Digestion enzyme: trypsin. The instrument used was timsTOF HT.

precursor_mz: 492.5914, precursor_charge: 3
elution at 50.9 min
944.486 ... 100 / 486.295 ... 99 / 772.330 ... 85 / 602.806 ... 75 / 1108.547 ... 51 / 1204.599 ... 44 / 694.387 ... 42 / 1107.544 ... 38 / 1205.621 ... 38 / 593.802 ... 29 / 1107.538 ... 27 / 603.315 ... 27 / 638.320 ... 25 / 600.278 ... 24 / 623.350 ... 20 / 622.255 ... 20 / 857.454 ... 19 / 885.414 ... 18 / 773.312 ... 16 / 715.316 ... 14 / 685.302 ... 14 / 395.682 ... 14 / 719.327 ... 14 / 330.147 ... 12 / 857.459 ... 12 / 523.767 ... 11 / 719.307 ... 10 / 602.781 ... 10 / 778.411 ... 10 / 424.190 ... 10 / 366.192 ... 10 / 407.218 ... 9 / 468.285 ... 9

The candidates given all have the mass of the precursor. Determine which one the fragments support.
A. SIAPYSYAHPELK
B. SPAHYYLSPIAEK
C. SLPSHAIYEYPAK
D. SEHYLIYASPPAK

A. Matched fragment ions of the b and y series: 9 for A, 1 for B, 1 for C and 0 for D.

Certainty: confident, 99%
Interpreted peaks:
* 468.285 = y4-H2O
* 486.295 = y4
* 593.802 = y10-H2O++
* 602.806 = y10++
* 623.350 = y5
* 638.320 = y11++
* 694.387 = y6
* 857.454 = y7
* 944.486 = y8
* 1107.544 = y9
* 1108.547 = y9 iso1
* 1204.599 = y10